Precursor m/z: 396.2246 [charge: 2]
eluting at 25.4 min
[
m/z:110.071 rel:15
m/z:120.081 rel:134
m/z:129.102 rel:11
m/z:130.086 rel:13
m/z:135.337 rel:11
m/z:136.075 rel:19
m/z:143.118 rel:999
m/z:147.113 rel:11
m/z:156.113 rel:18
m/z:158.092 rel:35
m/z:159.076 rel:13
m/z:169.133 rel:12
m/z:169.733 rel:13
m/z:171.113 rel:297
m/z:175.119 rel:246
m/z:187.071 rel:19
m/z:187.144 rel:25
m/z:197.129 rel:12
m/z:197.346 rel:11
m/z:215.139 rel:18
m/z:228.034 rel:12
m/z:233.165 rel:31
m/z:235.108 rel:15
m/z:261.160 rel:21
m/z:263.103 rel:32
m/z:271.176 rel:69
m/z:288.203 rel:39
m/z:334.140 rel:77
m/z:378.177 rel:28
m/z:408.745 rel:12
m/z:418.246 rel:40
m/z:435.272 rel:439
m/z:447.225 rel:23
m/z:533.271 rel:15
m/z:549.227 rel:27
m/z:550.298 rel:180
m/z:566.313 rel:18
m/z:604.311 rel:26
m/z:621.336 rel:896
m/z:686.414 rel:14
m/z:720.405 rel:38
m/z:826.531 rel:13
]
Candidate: AVADFLR [95%]
Mods: none
Elemental formula: C36H58N10O10
Monoisotopic mass: 790.4337 Da
Intensity explained: 92%
Matched peaks:
[
m/z:110.071 rel:15 ion:none
m/z:120.081 rel:134 ion:immonium F
m/z:129.102 rel:11 ion:none
m/z:130.086 rel:13 ion:none
m/z:135.337 rel:11 ion:none
m/z:136.075 rel:19 ion:none
m/z:143.118 rel:999 ion:a2
m/z:147.113 rel:11 ion:none
m/z:156.113 rel:18 ion:none
m/z:158.092 rel:35 ion:y1-17
m/z:159.076 rel:13 ion:int AD-28
m/z:169.133 rel:12 ion:none
m/z:169.733 rel:13 ion:none
m/z:171.113 rel:297 ion:b2
m/z:175.119 rel:246 ion:y1
m/z:187.071 rel:19 ion:int AD
m/z:187.144 rel:25 ion:none
m/z:197.129 rel:12 ion:none
m/z:197.346 rel:11 ion:none
m/z:215.139 rel:18 ion:none
m/z:228.034 rel:12 ion:none
m/z:233.165 rel:31 ion:int FL-28
m/z:235.108 rel:15 ion:int DF-28
m/z:261.160 rel:21 ion:int FL
m/z:263.103 rel:32 ion:int DF
m/z:271.176 rel:69 ion:y2-17
m/z:288.203 rel:39 ion:y2
m/z:334.140 rel:77 ion:int ADF
m/z:378.177 rel:28 ion:none
m/z:408.745 rel:12 ion:none
m/z:418.246 rel:40 ion:y3-17
m/z:435.272 rel:439 ion:y3
m/z:447.225 rel:23 ion:int ADFL
m/z:533.271 rel:15 ion:y4-17
m/z:549.227 rel:27 ion:none
m/z:550.298 rel:180 ion:y4
m/z:566.313 rel:18 ion:none
m/z:604.311 rel:26 ion:y5-17
m/z:621.336 rel:896 ion:y5
m/z:686.414 rel:14 ion:none
m/z:720.405 rel:38 ion:y6
m/z:826.531 rel:13 ion:none
]

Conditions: The protease here was trypsin. The experiment used Q Exactive as its mass spectrometer.